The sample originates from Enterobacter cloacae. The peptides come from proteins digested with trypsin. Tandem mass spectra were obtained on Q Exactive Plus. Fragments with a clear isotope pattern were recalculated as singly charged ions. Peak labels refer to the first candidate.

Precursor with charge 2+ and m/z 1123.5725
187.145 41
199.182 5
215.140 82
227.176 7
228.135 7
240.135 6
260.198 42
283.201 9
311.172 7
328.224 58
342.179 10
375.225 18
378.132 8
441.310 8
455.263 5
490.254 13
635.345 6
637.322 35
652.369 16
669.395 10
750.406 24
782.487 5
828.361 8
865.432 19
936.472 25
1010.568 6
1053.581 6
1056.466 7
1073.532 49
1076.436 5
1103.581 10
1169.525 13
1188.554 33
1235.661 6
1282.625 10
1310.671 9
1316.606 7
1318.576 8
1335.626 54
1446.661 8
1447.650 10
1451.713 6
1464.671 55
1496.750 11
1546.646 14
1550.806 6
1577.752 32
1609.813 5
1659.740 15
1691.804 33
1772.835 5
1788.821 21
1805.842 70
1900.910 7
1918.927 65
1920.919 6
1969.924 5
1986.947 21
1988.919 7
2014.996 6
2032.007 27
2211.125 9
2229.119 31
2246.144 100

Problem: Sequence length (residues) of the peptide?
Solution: Peptide length = 19 residues.

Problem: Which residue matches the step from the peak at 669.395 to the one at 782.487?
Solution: Spacing 113.092 -> leucine or isoleucine (L/I), residue mass 113.084.

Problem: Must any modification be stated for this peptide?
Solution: No, none to report.

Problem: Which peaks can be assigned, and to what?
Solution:
- 260.198: y2
- 375.225: y3
- 490.254: y4
- 637.322: y5
- 750.406: y6
- 865.432: y7
- 936.472: y8
- 1073.532: y9
- 1188.554: y10
- 1335.626: y11
- 1464.671: y12
- 1577.752: y13
- 1691.804: y14
- 1805.842: y15
- 1918.927: y16
- 2032.007: y17
- 215.140: b2
- 328.224: b3
- 441.310: b4
- 669.395: b6
- 782.487: b7
- 1310.671: b11
- 1496.750: b13
- 1986.947: b17
- 1446.661: y12-H2O
- 1447.650: y12-NH3
- 1788.821: y15-NH3
- 1900.910: y16-H2O
- 2014.996: y17-NH3
- 652.369: b6-NH3
- 1969.924: b17-NH3
- 187.145: a2
- 2246.144: p
- 199.182: internal-LI-CO
- 227.176: internal-LI
- 228.135: internal-LN
- 342.179: internal-LNN
- 378.132: internal-FDD
- 455.263: internal-ILNN

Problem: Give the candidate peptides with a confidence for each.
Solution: TLILNNLEFDHADIFDDLK - confident

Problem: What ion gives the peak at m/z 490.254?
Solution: The ion observed at m/z 490.254 is y4. It represents the last 4 residues (DDLK), charge 1+.

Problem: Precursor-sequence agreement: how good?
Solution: The calculated m/z comes out at 1123.5706, for an error of +1.7 ppm.